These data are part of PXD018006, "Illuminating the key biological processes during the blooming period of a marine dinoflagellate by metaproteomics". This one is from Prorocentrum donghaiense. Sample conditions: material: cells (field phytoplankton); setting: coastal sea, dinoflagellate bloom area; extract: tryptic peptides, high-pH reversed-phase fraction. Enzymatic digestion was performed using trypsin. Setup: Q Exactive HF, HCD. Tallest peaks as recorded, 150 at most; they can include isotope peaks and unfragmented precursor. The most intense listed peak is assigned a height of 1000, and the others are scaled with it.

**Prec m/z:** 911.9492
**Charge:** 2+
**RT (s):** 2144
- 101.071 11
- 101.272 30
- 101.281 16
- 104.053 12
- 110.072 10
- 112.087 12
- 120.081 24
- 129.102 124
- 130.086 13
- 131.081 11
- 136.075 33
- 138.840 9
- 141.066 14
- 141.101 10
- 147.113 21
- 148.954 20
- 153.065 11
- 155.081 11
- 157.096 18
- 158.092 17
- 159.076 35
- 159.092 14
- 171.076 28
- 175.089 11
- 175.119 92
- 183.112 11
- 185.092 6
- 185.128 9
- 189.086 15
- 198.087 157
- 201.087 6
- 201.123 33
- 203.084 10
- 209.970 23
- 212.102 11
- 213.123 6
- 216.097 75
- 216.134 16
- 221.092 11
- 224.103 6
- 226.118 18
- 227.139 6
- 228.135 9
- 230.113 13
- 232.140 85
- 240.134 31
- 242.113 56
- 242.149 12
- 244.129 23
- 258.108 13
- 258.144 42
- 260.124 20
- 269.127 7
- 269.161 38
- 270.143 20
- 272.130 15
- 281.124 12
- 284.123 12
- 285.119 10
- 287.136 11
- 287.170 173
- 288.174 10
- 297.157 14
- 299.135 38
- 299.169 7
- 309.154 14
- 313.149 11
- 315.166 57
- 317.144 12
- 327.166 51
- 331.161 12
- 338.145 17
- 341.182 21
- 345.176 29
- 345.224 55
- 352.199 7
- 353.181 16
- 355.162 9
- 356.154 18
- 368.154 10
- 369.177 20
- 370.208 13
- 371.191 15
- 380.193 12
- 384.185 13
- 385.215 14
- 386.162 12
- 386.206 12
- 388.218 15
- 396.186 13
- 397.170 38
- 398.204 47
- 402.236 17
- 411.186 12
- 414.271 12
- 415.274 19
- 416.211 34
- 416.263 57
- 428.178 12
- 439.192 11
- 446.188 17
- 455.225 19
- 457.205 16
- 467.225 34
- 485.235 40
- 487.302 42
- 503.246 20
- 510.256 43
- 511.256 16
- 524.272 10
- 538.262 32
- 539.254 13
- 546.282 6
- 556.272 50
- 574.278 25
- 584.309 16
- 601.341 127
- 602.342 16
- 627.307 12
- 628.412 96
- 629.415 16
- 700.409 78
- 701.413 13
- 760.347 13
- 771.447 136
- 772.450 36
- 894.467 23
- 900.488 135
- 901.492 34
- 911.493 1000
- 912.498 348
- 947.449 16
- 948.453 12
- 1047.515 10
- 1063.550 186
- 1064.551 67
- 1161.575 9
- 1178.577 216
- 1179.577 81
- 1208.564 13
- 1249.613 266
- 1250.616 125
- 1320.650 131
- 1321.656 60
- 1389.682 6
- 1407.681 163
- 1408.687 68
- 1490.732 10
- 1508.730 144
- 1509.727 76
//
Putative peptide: ASGVTSAADYEAVNAALGR
ID confidence: almost certain, 99%
Could also be: none close
Matched intensity: 60%
Backbone bonds with an ion: 17 of 18
Precursor neutral mass: 1821.884 Da
Marked peaks: 175.119: y1; 232.140: y2; 345.224: y3; 416.263: y4; 487.302: y5; 601.341: y6; 700.409: y7; 771.447: y8; 900.488: y9; 1063.550: y10; 1178.577: y11; 1249.613: y12; 1320.650: y13; 1407.681: y14; 1508.730: y15; 159.076: b2; 216.097: b3; 315.166: b4; 416.211: b5; 503.246: b6; 574.278: b7; 760.347: b9; 158.092: y1-NH3; 584.309: y6-NH3; 1389.682: y14-H2O; 1490.732: y15-H2O; 141.066: b2-H2O; 198.087: b3-H2O; 297.157: b4-H2O; 398.204: b5-H2O; 485.235: b6-H2O; 556.272: b7-H2O; 627.307: b8-H2O; 131.081: a2; 287.170: a4; 388.218: a5; 129.102: int GV-CO; 157.096: int GV; 171.076: int TS-H2O; 183.112: int VT-H2O; 185.128: int AL; 189.086: int TS; 201.087: int EA; 201.123: int VT; 212.102: int SAA-H2O; 226.118: int SGV-H2O; 230.113: int SAA; 240.134: int GVT-H2O; 242.113: int TSA-H2O; 242.149: int ALG; 244.129: int SGV; 258.108: int AAD; 258.144: int GVT; 260.124: int TSA; 331.161: int TSAA; 345.176: int SGVT; 370.208: int NAAL; 112.087: imm. R-NH3; 136.075: imm. Y; 288.174: a4+i; 602.342: y6+i; 701.413: y7+i; 772.450: y8+i; 901.492: y9+i; 1064.551: y10+i; 1179.577: y11+i; 1250.616: y12+i; 1321.656: y13+i; 1408.687: y14+i; 1509.727: y15+i